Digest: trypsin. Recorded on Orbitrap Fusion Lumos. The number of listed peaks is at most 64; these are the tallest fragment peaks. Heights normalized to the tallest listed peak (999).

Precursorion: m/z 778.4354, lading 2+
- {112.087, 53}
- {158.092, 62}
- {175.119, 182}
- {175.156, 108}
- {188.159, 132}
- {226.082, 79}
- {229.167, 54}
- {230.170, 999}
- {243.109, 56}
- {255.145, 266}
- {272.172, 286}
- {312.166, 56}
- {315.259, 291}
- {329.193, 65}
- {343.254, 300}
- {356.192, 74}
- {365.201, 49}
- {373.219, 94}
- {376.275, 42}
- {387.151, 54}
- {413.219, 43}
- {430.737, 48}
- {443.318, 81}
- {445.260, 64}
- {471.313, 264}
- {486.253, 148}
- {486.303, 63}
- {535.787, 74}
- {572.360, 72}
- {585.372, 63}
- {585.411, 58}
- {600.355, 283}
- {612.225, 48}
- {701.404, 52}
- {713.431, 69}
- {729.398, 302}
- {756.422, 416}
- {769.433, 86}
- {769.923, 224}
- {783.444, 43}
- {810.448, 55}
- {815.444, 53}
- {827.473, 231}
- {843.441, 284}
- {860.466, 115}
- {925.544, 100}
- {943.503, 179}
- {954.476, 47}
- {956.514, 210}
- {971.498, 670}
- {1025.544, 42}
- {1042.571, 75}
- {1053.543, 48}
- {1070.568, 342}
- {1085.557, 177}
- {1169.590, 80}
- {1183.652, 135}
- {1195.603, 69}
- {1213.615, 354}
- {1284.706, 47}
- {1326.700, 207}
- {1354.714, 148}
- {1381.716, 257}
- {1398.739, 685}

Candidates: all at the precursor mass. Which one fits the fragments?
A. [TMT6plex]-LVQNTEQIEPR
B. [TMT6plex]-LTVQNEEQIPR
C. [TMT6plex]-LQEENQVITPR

C fits best. Matching the b and y ions to the spectrum gives 6 for A, 5 for B and 19 for C.

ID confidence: high
Ion assignments:
  230.170 whole tag
  971.498 b6
  1213.615 y10
  1070.568 b7
  729.398 b4
  343.254 b1
  315.259 a1
  272.172 y2
  843.441 b5
  600.355 b3
  255.145 y2-17
  471.313 b2
  827.473 y7
  769.923 parent-17^2
  956.514 y8
  175.119 y1
  943.503 a6
  1085.557 y9
  1183.652 b8
  373.219 y3
  769.433 parent-18^2
  443.318 a2
  1042.571 a7
  356.192 y3-17
  572.360 a3
  713.431 y6
  1195.603 y10-18
  585.372 y5
  486.303 y4
  158.092 y1-17
  243.109 internal NQ
  810.448 y7-17
  387.151 internal QEE
  815.444 a5
  112.087 imm. R-17
  701.404 a4
  1053.543 b7-17
  954.476 b6-17
  1284.706 b9